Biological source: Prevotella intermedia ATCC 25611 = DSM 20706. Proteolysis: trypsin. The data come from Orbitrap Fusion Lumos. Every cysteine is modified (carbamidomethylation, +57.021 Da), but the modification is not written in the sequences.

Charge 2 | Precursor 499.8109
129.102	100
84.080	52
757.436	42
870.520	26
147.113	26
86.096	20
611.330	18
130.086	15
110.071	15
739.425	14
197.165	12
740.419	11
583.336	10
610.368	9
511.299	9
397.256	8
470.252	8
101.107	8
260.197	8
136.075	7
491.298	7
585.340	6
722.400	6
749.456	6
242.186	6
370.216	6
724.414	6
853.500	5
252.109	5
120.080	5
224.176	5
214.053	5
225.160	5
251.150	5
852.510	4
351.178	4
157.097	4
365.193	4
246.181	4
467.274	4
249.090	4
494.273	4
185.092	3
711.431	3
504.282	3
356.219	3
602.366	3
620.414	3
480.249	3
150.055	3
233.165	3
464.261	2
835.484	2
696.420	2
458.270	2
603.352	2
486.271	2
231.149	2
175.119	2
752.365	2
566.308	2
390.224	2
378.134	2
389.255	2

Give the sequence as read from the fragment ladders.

In neutral form, the 2+ precursor at m/z 499.8109 has a mass of 997.607 Da.

y series read C-terminus first; origin at water plus a proton (19.018):
y1 147.113: +128.095 = K
y2 260.197: +113.084 = L/I
y3 397.256: +137.059 = H
y4 511.299: +114.043 = N
y5 610.368: +99.069 = V
y6 757.436: +147.068 = F
y7 870.520: +113.084 = L/I
Final y -> MH+: 128.09 = K

b ions read from the N-terminal end; the starting point is a proton (1.007):
b2 242.186: +241.179 = a gap (could be K + L/I, in either order)
b3 389.255: +147.069 = F
b5 602.366: +213.111 = a gap (could be G + R, or N + V, in either order)
b6 739.425: +137.059 = H
b7 852.510: +113.085 = L/I
Mass difference, last b ion to MH+ minus H2O: 128.09 = K

So the match is KLFVNHIK, and its mass works out to 997.607 Da. Note that the steps do not separate L from I.

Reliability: firm
Peak assignments: y1-H2O 129.102; imm K-NH3 84.080; y6 757.436; y7 870.520; y1 147.113; imm L/I 86.096; y1-NH3 130.086; imm H 110.071; b6 739.425; y5 610.368; y4 511.299; y3 397.256; a1 101.107; y2 260.197; p-NH3 2+ 491.298; b5-NH3 585.340; b6-NH3 722.400; b2 242.186; b6 2+ 370.216; y7-NH3 853.500; NH internal 252.109; imm F 120.080; b2-H2O 224.176; b2-NH3 225.160; HI internal 251.150; b7 852.510; VNH internal 351.178; NHI internal 365.193; y4-NH3 494.273; a6 711.431; b5 602.366; VNHI internal 464.261; b7-NH3 835.484; b3 389.255
Probably mixed in: TM[+15.9949]EFKVVK (2+), giving y2 246.181; b2 249.090; b3 378.134; y5 620.414; y6 749.456; b6 752.365